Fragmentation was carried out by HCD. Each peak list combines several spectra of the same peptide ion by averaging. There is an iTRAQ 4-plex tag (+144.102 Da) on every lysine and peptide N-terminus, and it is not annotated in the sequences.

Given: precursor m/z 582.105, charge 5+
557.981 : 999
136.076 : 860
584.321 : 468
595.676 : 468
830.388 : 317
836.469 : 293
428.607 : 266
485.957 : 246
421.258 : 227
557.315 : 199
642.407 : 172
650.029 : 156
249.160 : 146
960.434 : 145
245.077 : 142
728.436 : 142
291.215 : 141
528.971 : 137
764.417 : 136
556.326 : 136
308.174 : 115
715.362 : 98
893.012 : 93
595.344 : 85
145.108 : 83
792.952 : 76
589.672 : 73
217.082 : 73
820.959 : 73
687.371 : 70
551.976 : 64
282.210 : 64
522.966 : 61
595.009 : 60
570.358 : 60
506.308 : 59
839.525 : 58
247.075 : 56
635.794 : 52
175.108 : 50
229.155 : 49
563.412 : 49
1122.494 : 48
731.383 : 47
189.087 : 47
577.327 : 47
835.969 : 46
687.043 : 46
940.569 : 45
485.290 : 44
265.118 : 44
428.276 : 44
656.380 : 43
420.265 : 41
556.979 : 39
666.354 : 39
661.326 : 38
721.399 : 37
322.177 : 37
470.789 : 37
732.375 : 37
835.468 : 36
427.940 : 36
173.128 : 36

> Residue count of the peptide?
Number of residues: 19.

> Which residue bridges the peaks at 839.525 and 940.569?
Observed difference: 101.044. Matching residue: threonine (T). Residue mass: 101.048.

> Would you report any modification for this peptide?
No reportable modification.

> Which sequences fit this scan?
YLYMDEYLSEGDKATFEKK - high

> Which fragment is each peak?
291.215 (y1), 563.412 (y2), 282.210 (y2^2), 839.525 (y4), 420.265 (y4^2), 940.569 (y5), 470.789 (y5^2), 506.308 (y6^2), 642.407 (y7^2), 428.607 (y7^3), 728.436 (y9^2), 485.957 (y9^3), 792.952 (y10^2), 528.971 (y10^3), 836.469 (y11^2), 557.981 (y11^3), 893.012 (y12^2), 595.676 (y12^3), 650.029 (y13^3), 731.383 (y15^3), 308.174 (b1), 421.258 (b2), 584.321 (b3), 715.362 (b4), 830.388 (b5), 1122.494 (b7), 556.326 (a3), 687.371 (a4), 189.087 (SE-CO internal), 217.082 (SE internal), 245.077 (DE internal), 247.075 (MD internal), 136.076 (imm(Y)), 145.108 (cleaved tag)